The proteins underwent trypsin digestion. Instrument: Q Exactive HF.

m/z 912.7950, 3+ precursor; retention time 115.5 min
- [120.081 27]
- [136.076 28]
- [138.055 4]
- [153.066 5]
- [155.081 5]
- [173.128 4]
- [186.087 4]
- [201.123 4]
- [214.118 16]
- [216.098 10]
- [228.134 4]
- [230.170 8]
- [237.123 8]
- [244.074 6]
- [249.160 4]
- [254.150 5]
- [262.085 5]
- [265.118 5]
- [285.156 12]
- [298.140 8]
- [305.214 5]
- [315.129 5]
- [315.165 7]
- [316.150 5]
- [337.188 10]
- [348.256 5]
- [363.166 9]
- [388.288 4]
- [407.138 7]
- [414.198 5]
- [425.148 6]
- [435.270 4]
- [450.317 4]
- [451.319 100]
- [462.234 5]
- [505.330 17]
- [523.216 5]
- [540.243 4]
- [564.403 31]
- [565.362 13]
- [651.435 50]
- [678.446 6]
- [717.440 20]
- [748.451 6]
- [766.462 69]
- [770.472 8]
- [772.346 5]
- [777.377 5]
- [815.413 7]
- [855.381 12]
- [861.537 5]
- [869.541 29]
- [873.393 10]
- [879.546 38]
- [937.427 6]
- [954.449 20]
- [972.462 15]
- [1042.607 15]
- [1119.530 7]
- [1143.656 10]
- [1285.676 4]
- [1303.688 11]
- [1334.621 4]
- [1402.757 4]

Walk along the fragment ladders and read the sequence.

Precursor m/z 912.7950, charge 3+, neutral mass 2735.363 Da.

y series, C-terminal residue first, counted from water plus a proton (19.018):
y1 451.319: +432.301 = K(+304.21)
y2 564.403: +113.084 = L/I
y3 651.435: +87.032 = S
y4 766.462: +115.027 = D
y5 879.546: +113.084 = L/I
y6 1042.607: +163.061 = Y
y7 1143.656: +101.049 = T
y8 1303.688: +160.032 = C(+57.02)
y9 1402.757: +99.069 = V
Gap between the last y ion and the whole peptide (MH+): 1333.61 = an unassigned stretch

The b ladder begins at 1.007 (a proton) and is read from the N-terminus:
b2 214.118: +213.111 = a gap (could be G + R, or N + V, in either order)
b3 285.156: +71.038 = A
b4 414.198: +129.042 = E
b 772.346: +358.148 = an unassigned stretch
b 873.393: +101.047 = T
b 972.462: +99.069 = V
b 1119.530: +147.068 = F
b 1334.621: +215.091 = a gap (could be N + T, or Q + S, in either order)

That gives {213.111}AE{358.148}TVF{215.091}VC(cam)TYLDSLK(tmtpro); these steps do not settle the rest. Leu and Ile weigh the same, so both are written L.

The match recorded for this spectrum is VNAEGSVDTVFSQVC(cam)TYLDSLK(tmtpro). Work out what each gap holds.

213.111 Da is VN, whose residues add up to 213.111.
358.148 Da is GSVD, whose residues add up to 358.149.
215.091 Da is SQ, whose residues add up to 215.091.
Whole peptide: calculated 2735.365 Da, measured 2735.363.

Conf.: 0.99
Fragment annotation:
| m/z | ion |
|---|---|
| 451.319 | y1 |
| 766.462 | y4 |
| 651.435 | y3 |
| 879.546 | y5 |
| 564.403 | y2 |
| 136.076 | imm Y |
| 120.081 | imm F |
| 954.449 | b10-H2O |
| 214.118 | b2 |
| 972.462 | b10 |
| 1042.607 | y6 |
| 285.156 | b3 |
| 855.381 | b9-H2O |
| 1303.688 | y8 |
| 1143.656 | y7 |
| 873.393 | b9 |
| 216.098 | SQ internal |
| 363.166 | FSQ internal |
| 298.140 | VDT-H2O internal |
| 237.123 | TY-CO internal |
| 315.165 | SQV internal |
| 1119.530 | b11 |
| 407.138 | C(cam)TY-H2O internal |
| 748.451 | y4-H2O |
| 244.074 | C(cam)T-H2O internal |
| 425.148 | C(cam)TY internal |
| 772.346 | b8 |
| 315.129 | NAE internal |
| 305.214 | cleaved tag |
| 265.118 | TY internal |
| 316.150 | VDT internal |
| 262.085 | C(cam)T internal |
| 414.198 | b4 |
| 462.234 | VFSQ internal |
| 861.537 | y5-H2O |
| 228.134 | QV internal |
| 201.123 | TV internal |
| 186.087 | NA internal |
| 1285.676 | y8-H2O |
| 1402.757 | y9 |
| 540.243 | b6-H2O |
| 1334.621 | b13 |
| 173.128 | TV-CO internal |